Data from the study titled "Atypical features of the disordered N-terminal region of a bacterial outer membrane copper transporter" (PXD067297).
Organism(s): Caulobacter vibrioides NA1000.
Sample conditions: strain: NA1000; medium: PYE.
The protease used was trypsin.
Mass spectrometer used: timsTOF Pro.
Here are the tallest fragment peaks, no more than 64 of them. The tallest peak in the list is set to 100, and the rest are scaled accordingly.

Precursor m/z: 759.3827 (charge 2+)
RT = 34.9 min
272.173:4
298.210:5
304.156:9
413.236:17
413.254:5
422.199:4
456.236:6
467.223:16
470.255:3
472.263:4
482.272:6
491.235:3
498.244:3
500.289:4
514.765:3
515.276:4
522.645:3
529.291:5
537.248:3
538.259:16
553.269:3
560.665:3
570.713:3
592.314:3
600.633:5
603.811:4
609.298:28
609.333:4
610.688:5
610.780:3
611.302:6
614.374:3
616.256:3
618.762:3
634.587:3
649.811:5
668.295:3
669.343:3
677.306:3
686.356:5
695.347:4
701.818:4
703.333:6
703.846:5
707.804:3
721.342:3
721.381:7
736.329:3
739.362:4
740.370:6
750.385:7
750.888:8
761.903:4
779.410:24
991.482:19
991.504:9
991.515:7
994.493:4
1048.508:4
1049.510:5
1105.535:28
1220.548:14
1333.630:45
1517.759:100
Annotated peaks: 298.210 [b3], 304.156 [y2], 413.236 [b4], 467.223 [y3], 470.255 [b5], 538.259 [y4], 553.269 [y11^2+], 609.298 [y5], 610.780 [y12^2+], 721.342 [b8-H2O], 739.362 [b8], 750.385 [parent-H2O^2+], 750.888 [parent-H2O^2+ isotope], 779.410 [y7], 991.482 [y9], 1048.508 [y10], 1049.510 [y10 isotope], 1105.535 [y11], 1220.548 [y12], 1333.630 [y13], 1517.759 [parent]
Hits:
#1 LALDGGPDGLAAYRE 0.99
PTMs: none
Monoisotopic mass: 1516.7522 Da
Precursor mass error: -0.9 ppm
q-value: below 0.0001
Source protein: Release factor glutamine methyltransferase (prmC, Q9A9T7)
Species: Caulobacter vibrioides
Measured neutral mass: 1516.751 Da
Peptide ends: one end was not made by the enzyme
Order not fixed by the main ion series: L1-A2, P7-D8, G9-L10, R14-E15